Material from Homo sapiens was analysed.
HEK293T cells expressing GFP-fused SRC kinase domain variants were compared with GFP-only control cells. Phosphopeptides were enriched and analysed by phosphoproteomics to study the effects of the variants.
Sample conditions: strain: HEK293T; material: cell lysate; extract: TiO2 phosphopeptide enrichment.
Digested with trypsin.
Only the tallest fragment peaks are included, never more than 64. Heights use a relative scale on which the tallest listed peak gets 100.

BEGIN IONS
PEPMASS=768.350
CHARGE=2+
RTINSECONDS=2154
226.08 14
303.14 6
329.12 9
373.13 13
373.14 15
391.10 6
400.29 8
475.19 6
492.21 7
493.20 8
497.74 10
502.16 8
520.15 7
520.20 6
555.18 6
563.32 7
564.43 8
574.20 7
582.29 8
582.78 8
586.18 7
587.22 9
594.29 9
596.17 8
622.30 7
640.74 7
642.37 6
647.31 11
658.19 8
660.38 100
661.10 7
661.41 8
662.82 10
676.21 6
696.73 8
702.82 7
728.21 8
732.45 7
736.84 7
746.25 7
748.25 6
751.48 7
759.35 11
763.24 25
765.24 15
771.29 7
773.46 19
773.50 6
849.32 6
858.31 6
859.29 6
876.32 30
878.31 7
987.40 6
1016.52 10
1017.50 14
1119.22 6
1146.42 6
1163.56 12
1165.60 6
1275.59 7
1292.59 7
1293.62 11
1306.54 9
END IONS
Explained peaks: y4 at 563.32, y5 at 660.38, y6 at 773.46, y7 at 1016.52, y8 at 1163.56, y8^2 at 582.29, y9 at 1292.59, b3 at 373.14, b4 at 520.20, b5 at 763.24, b6 at 876.32, y9-NH3 at 1275.59, b2-H2O at 226.08, b6-H2O at 858.31, b6-NH3 at 859.29, a4 at 492.21, prec-H2O^2 at 759.35
Interpretation: DQEFY[Phospho]IPYRPK
P(correct): 99%
Also possible: n/a
Matched intensity: 44% | Bonds covered: 6 of 10 | Protein's organism: Homo sapiens | Measured neutral mass: 1534.685 Da | Order not fixed by the main ion series: D1-Q2, Y8-K11